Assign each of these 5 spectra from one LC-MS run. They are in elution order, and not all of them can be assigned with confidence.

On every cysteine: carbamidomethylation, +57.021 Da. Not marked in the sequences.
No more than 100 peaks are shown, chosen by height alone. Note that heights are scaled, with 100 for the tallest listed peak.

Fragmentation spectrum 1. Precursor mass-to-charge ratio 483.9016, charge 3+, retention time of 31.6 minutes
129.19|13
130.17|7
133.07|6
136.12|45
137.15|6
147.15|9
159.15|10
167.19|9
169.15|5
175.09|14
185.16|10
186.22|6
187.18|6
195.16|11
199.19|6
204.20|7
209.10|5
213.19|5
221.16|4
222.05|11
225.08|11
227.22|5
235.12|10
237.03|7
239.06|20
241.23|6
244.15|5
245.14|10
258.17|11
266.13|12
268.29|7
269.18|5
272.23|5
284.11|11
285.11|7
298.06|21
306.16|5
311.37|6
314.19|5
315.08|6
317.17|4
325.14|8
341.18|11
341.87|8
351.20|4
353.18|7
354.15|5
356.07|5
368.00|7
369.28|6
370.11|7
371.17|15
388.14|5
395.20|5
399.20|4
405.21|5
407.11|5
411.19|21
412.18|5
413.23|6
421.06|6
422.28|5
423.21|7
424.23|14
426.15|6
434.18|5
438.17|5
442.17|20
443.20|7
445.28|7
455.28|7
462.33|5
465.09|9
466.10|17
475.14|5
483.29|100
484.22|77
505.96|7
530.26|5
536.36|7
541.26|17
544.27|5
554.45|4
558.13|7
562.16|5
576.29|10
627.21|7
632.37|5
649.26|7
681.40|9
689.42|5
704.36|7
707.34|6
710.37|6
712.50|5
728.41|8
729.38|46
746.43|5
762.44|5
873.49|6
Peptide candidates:
1. CHLFSTYVASHK | 99%
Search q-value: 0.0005; Measured neutral mass: 1448.683 Da; Cleavage: one end was not made by the enzyme
Matched peaks:
- Imm-Y, 136.12
- y1, 147.15
- y2-H2O, 266.13
- y2, 284.11
- b2, 298.06
- y3, 371.17
- b3, 411.19
- b3 M+1, 412.18
- y4-H2O, 424.23
- y4, 442.17
- y4 M+1, 443.20
- b7^2, 455.28
- y5, 541.26
- b4, 558.13
- b5-H2O, 627.21
- y6, 704.36

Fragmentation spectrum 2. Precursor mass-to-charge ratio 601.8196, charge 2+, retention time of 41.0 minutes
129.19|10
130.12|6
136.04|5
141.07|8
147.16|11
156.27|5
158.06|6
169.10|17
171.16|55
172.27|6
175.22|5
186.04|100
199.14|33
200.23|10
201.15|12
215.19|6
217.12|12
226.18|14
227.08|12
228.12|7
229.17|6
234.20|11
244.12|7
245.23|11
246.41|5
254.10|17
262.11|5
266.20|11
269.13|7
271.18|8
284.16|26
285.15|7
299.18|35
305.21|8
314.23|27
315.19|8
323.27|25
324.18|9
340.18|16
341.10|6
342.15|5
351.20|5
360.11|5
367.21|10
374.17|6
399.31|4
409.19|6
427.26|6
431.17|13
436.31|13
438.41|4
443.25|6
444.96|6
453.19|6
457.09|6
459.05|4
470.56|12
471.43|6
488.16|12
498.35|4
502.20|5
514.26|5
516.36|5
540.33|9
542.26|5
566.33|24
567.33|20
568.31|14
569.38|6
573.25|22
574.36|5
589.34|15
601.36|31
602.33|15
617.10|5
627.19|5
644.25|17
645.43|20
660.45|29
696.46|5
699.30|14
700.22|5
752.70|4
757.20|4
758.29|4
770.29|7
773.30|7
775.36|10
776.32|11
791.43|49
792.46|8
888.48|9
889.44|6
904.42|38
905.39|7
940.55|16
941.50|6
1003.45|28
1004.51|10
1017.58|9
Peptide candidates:
1. QGIHHAAGQVGK | 90%
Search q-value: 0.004; Measured neutral mass: 1201.625 Da; Cleavage: one end was not made by the enzyme
Matched peaks:
- y1, 147.16
- a2, 158.06
- b2-NH3, 169.10
- b2, 186.04
- a3, 271.18
- b3, 299.18
- y4, 431.17
- b4, 436.31
- y5, 488.16
- y6-NH3, 542.26
- b5, 573.25
- b5 M+1, 574.36
- b6-NH3, 627.19
- b6, 644.25
- y9, 904.42
- y9 M+1, 905.39
- y10, 1017.58

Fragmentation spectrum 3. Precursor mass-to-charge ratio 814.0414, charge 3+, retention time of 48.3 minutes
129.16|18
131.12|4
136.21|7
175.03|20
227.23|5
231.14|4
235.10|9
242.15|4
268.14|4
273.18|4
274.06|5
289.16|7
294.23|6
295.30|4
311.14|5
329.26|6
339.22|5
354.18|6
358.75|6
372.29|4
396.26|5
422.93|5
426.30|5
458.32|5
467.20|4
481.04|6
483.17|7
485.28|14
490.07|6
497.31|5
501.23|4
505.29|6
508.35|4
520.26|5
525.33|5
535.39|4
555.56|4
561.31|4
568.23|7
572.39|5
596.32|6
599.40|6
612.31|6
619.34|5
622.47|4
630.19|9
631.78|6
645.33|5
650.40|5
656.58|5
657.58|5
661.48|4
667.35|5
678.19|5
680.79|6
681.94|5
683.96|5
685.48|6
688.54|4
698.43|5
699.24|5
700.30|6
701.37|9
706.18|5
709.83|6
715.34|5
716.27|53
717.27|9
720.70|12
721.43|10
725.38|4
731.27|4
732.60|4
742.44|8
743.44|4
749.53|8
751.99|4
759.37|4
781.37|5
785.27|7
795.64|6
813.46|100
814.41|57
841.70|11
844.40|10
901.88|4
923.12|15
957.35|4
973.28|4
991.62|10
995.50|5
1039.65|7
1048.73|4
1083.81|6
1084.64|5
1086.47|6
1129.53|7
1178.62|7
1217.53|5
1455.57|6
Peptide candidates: no confident match
Measured neutral mass: 2439.102 Da

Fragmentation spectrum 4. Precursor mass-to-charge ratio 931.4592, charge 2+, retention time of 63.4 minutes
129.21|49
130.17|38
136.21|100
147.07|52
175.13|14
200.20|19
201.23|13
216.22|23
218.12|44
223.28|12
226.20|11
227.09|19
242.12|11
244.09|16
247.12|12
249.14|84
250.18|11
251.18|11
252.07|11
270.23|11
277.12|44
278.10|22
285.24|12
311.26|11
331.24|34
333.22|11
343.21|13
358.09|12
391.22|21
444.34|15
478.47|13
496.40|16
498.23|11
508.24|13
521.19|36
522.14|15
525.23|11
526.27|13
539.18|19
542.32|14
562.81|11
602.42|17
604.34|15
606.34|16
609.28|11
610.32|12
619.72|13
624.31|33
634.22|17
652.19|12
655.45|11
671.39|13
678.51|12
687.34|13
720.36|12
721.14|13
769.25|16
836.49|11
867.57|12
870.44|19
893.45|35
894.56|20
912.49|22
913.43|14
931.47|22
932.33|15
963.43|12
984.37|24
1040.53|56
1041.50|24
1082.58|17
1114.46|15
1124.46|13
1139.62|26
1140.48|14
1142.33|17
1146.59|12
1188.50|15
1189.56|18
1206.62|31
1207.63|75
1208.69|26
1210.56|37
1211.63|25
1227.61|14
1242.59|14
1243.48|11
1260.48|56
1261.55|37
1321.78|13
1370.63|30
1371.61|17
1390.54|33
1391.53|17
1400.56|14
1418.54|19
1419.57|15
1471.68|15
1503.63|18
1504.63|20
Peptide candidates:
1. LYNTCAVFGPDGTLLAK with a sodium ion in place of a proton (+21.982 Da); the site is not settled | 90%
Measured neutral mass: 1860.904 Da
Matched peaks:
- Imm-Y, 136.21
- y1, 147.07
- y2-H2O, 200.20
- y2, 218.12
- a2, 249.14
- b2, 277.12
- y3, 331.24
- b3, 391.22
- y4, 444.34
- y10^2, 521.19
- y6, 602.42
- b5-H2O, 634.22
- b5, 652.19
- y8, 836.49
- y9, 893.45
- y9 M+1, 894.56
- y10, 1040.53
- y10 M+1, 1041.50
- y11, 1139.62
- y11 M+1, 1140.48
- y12, 1210.56
- y12 M+1, 1211.63
- b11-H2O, 1242.59
- b11, 1260.48
- b11 M+1, 1261.55
- y13, 1370.63
- y13 M+1, 1371.61
- b13-H2O, 1400.56
- b13, 1418.54
- b13 M+1, 1419.57
- y14, 1471.68
- a14, 1503.63

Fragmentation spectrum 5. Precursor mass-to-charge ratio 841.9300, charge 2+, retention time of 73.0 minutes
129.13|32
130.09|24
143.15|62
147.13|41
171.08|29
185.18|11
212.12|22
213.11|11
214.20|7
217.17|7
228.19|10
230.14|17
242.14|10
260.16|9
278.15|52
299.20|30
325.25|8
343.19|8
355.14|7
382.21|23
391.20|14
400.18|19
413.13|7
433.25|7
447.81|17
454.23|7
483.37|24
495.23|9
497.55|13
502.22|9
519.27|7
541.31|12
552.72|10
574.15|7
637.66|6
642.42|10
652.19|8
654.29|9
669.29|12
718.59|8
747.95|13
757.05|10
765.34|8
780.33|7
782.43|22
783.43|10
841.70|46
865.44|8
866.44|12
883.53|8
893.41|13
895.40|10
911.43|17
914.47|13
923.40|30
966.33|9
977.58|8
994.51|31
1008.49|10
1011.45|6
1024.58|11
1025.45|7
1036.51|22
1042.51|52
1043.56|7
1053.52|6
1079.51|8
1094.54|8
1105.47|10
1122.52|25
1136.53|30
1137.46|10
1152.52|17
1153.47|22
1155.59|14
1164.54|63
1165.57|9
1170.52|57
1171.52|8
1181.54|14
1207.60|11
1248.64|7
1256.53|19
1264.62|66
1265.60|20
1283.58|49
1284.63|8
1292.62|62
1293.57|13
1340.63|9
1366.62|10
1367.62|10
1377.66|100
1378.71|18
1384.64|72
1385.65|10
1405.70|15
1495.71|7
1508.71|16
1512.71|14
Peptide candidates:
1. AVQTLQMELQQIMK, carrying a sodium ion in place of a proton (+21.982 Da) at an undetermined site | 90%
Measured neutral mass: 1681.845 Da
Matched peaks:
- y1-H2O, 129.13
- a2, 143.15
- y1, 147.13
- b2, 171.08
- y2-H2O, 260.16
- y2, 278.15
- b3, 299.20
- b4-H2O, 382.21
- y3, 391.20
- b4, 400.18
- b5-H2O, 495.23
- y4-NH3, 502.22
- y4, 519.27
- y10^2, 642.42
- y12^2, 757.05
- y7-H2O, 893.41
- a8, 895.40
- y7, 911.43
- b8, 923.40
- a9, 1008.49
- b9, 1036.51
- y8, 1042.51
- y8 M+1, 1043.56
- y9-H2O, 1152.52
- y9-NH3, 1153.47
- b10, 1164.54
- b10 M+1, 1165.57
- y9, 1170.52
- y9 M+1, 1171.52
- y10, 1283.58
- y10 M+1, 1284.63
- b11, 1292.62
- b11 M+1, 1293.57
- y11-H2O, 1366.62
- y11, 1384.64
- y11 M+1, 1385.65
- b12, 1405.70
- y12-NH3, 1495.71
- a13, 1508.71
- y12, 1512.71

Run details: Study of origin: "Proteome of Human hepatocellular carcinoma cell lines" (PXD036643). The analysed material came from Homo sapiens. The protein sample was treated with trypsin for digestion. Mass spectrometer Q Exactive HF, fragmentation HCD. The fragment scans are low resolution (about ±0.5 m/z).